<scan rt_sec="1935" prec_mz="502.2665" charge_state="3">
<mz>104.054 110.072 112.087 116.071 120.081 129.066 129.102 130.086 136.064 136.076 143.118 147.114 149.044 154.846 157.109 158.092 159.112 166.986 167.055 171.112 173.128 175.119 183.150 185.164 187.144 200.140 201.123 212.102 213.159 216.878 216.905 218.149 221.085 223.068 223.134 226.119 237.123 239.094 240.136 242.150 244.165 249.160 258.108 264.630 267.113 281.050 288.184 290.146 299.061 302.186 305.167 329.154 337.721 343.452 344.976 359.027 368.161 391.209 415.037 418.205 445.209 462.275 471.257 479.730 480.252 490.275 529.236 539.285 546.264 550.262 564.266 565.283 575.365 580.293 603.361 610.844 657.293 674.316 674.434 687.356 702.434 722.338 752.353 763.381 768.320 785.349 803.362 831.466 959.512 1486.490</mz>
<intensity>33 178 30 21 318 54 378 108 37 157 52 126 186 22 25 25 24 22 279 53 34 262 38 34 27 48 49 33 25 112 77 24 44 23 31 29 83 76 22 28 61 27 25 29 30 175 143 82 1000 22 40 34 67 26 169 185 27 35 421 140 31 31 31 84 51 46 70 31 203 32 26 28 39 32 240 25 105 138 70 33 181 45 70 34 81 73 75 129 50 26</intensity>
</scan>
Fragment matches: 112.087: R-NH3 immonium, 120.081: F immonium, 157.109: y1-H2O, 158.092: y1-NH3, 175.119: y1, 264.630: y4-H2O++, 290.146: y2, 302.186: b5++, 329.154: y5-NH3++, 391.209: b3, 418.205: y3, 471.257: b8-H2O++, 490.275: b4, 529.236: y4-NH3, 546.264: y4, 575.365: a5, 603.361: b5, 657.293: y5-NH3, 674.316: y5, 674.434: a6, 702.434: b6, 785.349: y6-H2O, 803.362: y6, 831.466: b7
Best candidate: FSRVLVEQQQDR
Conf.: 0.99
Chemical formula: C64H105N21O21
Monoisotopic mass: 1503.7794 Da
Mass error: -1.1 ppm
Share of listed intensity explained: 30%
Cleavages seen: 9 of 11

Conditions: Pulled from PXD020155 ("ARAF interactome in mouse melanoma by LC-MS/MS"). Species sampled: Mus musculus. The peptides come from proteins digested with trypsin. Instrument: Q Exactive HF-X (fragmentation by HCD).